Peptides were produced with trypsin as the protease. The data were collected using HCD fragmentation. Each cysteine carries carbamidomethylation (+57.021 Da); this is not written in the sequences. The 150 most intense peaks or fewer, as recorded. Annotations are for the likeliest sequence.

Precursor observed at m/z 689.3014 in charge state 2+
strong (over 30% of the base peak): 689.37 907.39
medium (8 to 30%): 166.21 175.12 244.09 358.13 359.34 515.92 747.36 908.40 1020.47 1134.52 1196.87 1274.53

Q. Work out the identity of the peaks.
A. 175.12 y1+, 747.36 y6+, 907.39 y7+, 1020.47 y8+, 1134.52 y9+, 244.09 b2+, 358.13 b3+, 908.40 y7+ isotope

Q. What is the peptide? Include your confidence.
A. NENLCNMNNVR (99%)

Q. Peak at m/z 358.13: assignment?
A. Ion b3+ is the peak at m/z 358.13: the first 3 residues (NEN), charge 1+.